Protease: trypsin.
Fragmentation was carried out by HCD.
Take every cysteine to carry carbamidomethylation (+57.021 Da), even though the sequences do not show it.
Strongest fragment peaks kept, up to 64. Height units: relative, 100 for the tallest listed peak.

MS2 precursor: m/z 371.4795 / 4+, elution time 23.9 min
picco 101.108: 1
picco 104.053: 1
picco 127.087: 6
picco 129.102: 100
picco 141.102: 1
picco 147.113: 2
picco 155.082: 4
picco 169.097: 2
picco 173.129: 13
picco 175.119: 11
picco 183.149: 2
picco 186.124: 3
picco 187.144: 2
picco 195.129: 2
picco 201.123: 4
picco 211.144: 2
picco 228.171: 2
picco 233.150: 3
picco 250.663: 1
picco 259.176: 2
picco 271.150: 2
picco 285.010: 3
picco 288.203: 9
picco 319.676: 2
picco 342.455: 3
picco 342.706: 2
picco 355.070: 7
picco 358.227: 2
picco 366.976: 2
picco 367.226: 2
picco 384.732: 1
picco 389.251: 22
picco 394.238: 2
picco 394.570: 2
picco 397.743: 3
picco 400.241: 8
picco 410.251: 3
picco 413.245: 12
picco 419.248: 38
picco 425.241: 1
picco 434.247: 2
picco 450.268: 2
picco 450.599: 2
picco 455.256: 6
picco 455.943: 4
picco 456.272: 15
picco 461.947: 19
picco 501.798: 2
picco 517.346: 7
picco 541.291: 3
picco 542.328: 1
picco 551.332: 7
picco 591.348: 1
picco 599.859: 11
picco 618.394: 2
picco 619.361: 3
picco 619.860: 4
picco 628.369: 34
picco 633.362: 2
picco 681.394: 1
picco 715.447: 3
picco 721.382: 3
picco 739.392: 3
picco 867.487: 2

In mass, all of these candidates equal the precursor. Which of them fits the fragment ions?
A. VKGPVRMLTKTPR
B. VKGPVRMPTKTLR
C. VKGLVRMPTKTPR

It's B: VKGPVRMPTKTLR. Ion matches (b and y): 12 for A, 18 for B and 7 for C.

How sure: firm
Peak annotations: 419.248 (y(11)+++) | 628.369 (y(11)++) | 389.251 (y(3)) | 461.947 (y(12)+++) | 599.859 (y(10)++) | 175.119 (y(1)) | 288.203 (y(2)) | 400.241 (y(10)+++) | 517.346 (y(4)) | 551.332 (y(9)++) | 127.087 (internal-GP-CO) | 619.860 (y(11)-NH3++) | 155.082 (internal-GP) | 186.124 (y(3)-H2O++) | 410.251 (internal-GPVR) | 715.447 (y(6)) | 619.361 (y(11)-H2O++) | 618.394 (y(5)) | 501.798 (y(8)++) | 367.226 (precursor-NH3++++) | 228.171 (b(2)) | 195.129 (y(3)++) | 211.144 (b(2)-NH3) | 259.176 (y(4)++) | 358.227 (y(6)++) | 366.976 (precursor-H2O++++) | 542.328 (y(9)-H2O++) | 250.663 (y(4)-NH3++) | 591.348 (y(10)-NH3++) | 104.053 (immonium M) | 101.108 (immonium K) | 384.732 (b(7)++)